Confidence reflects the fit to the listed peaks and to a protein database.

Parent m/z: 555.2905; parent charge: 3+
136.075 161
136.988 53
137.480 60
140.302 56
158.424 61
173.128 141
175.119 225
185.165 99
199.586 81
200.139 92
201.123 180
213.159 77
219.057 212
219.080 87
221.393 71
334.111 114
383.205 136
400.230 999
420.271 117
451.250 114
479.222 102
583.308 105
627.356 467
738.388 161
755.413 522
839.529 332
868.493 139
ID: MSDVYSILQNIPQR
ID confidence: 0.99
Elemental formula: C72H118N20O23S
Calculated monoisotopic mass: 1662.8399 Da
Mass error: +5.8 ppm
Intensity explained: 65%
Cleavages seen: 6 of 13
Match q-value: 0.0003
Taxon: Mus musculus
Measured neutral mass: 1662.850 Da
Ions assigned:
| m/z | ion |
|---|---|
| 136.08 | Imm-Y |
| 173.13 | SI-CO internal |
| 175.12 | y1 |
| 201.12 | SI internal |
| 219.08 | b2 |
| 383.21 | y3-NH3 |
| 400.23 | y3 |
| 627.36 | y5 |
| 738.39 | y6-NH3 |
| 755.41 | y6 |
| 868.49 | y7 |

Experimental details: organism=Mus musculus. The sample: strain: 4T1; tumor type: breast cancer; extract: membrane-enriched fraction. Digestion was done with trypsin. Which instrument and fragmentation? Q Exactive and HCD.